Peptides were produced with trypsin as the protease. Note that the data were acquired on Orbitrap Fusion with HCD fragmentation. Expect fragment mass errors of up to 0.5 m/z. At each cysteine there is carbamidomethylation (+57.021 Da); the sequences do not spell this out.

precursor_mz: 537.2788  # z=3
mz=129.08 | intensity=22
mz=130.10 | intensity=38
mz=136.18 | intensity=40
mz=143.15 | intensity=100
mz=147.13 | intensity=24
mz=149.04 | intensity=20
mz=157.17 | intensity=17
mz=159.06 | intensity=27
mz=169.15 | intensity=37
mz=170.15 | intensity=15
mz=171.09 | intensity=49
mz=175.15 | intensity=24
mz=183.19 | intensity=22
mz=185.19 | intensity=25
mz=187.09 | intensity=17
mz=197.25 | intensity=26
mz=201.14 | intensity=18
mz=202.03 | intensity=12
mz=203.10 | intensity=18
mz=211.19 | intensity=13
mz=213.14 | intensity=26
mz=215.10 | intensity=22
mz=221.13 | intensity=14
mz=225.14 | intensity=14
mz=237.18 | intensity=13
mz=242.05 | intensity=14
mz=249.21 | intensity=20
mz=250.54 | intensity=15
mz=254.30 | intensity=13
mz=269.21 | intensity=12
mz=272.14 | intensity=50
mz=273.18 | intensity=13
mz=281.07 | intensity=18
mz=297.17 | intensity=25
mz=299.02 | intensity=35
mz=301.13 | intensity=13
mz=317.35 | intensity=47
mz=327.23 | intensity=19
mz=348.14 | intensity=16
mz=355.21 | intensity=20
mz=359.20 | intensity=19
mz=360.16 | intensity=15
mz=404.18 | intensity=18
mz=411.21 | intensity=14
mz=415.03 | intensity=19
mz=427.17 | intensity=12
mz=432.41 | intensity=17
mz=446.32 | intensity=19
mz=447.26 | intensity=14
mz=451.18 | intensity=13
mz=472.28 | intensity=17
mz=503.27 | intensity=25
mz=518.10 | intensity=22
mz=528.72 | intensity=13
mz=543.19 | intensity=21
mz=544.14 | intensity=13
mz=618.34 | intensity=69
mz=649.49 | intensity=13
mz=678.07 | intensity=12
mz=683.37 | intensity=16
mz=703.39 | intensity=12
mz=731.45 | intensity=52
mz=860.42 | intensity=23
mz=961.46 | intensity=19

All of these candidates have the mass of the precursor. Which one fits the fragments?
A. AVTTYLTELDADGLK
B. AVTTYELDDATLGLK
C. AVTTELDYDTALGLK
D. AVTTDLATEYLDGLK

(A)
Matched b and y ions: 12 for A, 6 for B, 6 for C and 7 for D.

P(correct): 99%
Interpreted peaks: 129.08 y1-H2O, 130.10 y1-NH3, 136.18 imm. Y, 143.15 a2, 147.13 y1, 171.09 b2, 272.14 b3, 317.35 y3, 355.21 b4-H2O, 503.27 y5, 618.34 y6, 731.45 y7, 860.42 y8, 961.46 y9